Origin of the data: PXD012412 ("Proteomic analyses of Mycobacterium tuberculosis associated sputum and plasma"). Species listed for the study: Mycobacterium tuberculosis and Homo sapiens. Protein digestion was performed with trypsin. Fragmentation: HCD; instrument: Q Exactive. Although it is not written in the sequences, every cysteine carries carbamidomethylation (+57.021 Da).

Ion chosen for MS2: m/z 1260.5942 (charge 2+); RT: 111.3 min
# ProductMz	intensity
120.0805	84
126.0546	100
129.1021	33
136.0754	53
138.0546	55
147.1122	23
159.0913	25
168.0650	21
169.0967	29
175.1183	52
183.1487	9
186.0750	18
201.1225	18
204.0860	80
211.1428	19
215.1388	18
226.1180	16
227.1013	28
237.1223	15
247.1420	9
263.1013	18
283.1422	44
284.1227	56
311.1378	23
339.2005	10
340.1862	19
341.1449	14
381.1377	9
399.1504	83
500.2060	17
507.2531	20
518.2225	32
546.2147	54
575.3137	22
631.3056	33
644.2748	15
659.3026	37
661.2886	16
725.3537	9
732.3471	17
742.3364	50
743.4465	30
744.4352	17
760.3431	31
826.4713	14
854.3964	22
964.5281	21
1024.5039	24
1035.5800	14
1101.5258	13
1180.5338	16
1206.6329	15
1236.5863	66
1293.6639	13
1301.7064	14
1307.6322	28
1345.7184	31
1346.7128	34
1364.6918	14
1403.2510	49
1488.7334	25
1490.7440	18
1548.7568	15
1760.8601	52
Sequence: PADDFLTPDGALAPDAVEFASSWK
Probability correct: 99%
Formula: C115H166N26O38 | Monoisotopic mass: 2519.1856 Da | Precursor mass error: -4.7 ppm | Matched intensity: 44% | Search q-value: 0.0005 | From protein: IgGFc-binding protein (FCGBP, Q9Y6R7) | Position in protein: 618-641 | Taxon: Homo sapiens | Measured neutral mass: 2519.174 Da | Termini: one end was not made by the enzyme | Stretches of unproven order: P1-A2, P8-D9, G10-L12, P14-D15, A16-V17, F19-A20, S21-W23
Assigned peaks:
147.1122: y1
507.2531: y4
725.3537: y6
854.3964: y7
1024.5039: y9
1236.5863: y11
1307.6322: y12
1548.7568: y15
1760.8601: y17
169.0967: b2
284.1227: b3
399.1504: b4
546.2147: b5
659.3026: b6
760.3431: b7
129.1021: y1-H2O
381.1377: b4-H2O
742.3364: b7-H2O
518.2225: a5
631.3056: a6
341.1449: int(PDGA)
120.0805: immonium F
159.0913: immonium W